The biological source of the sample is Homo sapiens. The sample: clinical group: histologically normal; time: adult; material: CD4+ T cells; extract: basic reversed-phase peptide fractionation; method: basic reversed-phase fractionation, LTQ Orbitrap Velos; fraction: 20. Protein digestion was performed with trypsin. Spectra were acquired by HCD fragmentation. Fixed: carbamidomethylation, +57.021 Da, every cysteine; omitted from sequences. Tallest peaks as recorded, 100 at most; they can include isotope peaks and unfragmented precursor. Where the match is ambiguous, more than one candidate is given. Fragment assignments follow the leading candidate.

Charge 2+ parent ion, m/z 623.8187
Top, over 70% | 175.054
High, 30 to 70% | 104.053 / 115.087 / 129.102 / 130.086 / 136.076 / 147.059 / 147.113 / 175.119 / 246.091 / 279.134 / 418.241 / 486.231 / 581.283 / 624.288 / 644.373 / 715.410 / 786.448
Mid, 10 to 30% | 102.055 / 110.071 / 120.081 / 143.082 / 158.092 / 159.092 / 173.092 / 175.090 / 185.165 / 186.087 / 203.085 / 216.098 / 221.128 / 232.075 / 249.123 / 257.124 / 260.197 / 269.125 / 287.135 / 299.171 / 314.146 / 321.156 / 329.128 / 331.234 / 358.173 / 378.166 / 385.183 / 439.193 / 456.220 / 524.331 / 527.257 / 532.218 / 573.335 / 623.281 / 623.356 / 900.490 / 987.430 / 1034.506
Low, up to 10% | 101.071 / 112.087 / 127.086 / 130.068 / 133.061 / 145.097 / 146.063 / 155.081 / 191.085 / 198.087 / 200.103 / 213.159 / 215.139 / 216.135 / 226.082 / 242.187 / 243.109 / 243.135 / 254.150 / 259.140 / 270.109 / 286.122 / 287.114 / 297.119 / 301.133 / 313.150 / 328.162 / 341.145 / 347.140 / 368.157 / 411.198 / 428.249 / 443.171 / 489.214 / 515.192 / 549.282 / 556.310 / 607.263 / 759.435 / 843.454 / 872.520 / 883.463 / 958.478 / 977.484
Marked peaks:
147.113,y1 +K
260.197,y2 +I
331.234,y3 +A
573.335,y5 +QN
644.373,y6 +A
715.410,y7 +A
786.448,y8 +A
900.490,y9 +N
175.054,b1 +(+43.01)-M
246.091,b2 +A
347.140,b3 +T
532.218,b5 +NA
987.430,b10
129.102,y1-18
130.086,y1-17
242.187,y2-18
428.249,y4-17
556.310,y5-17
883.463,y9-17
329.128,b3-18
443.171,b4-18
515.192,b5-17
147.059,a1
257.124,int. NAA
269.125,int. ATN-18
287.135,int. ATN
299.171,int. NAI
314.146,int. AQN
328.162,int. NAAA
358.173,int. ATNA
385.183,int. AAQN
101.071,Q immonium
104.053,M immonium
Best match: (+43.01)-MATNAAAQNAIK (confidence 99%)
PTMs: carbamylation on the N-terminus
Molecular formula: C50H87N17O18S
From protein: Talin-1 (TLN1, Q9Y490)
Order not fixed by the main ion series: Q8-N9